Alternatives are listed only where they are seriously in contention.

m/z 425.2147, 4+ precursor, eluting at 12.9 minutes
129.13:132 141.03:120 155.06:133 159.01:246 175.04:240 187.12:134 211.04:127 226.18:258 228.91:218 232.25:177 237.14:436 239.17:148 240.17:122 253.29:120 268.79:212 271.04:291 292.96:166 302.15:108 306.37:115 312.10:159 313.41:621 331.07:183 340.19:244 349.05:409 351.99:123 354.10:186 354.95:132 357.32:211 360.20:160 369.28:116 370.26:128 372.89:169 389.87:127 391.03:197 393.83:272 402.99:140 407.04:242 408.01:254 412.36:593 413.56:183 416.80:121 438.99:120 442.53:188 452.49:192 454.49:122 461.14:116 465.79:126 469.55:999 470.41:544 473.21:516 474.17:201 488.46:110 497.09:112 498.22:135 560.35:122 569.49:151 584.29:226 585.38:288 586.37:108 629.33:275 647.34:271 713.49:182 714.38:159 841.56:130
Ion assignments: y2 +GR at 232.25 | y3 +H at 369.28 | y4 +Q[Deamidated] at 498.22 | y5 +S at 585.38 | y6 +K at 713.49 | y7 +Q at 841.56 | y8^2+ +P at 469.55 | b3 +TTH at 340.19 | b5 +YG at 560.35 | b6 +S at 647.34 | y7-H2O^2+ at 412.36 | b6-H2O at 629.33 | y1 or a2 at 175.04 | y5 M+1 at 586.37
Candidate: TTHYGSLPQKSQ[Deamidated]HGR
Confidence in the match: 0.85
Close rivals: TTHYGSLPQ[Deamidated]KSQHGR, 0.10
Mods: deamidation on Q12
Formula: C72H112N24O24
Bonds covered: 10 of 14
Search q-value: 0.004

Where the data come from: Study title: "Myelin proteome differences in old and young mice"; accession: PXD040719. Taxon: Mus musculus. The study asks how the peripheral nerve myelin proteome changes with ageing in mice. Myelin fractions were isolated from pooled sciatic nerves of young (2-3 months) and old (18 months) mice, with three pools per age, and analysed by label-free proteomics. Recorded for this sample: strain: C57BL/6J; material: sciatic nerve myelin fraction (pooled nerves); extract: myelin isolated by sucrose gradient ultracentrifugation. The sample was digested using trypsin. Recorded with HCD fragmentation (instrument: Orbitrap Fusion Lumos). Low-resolution MS/MS; allow 0.5 m/z on fragment masses.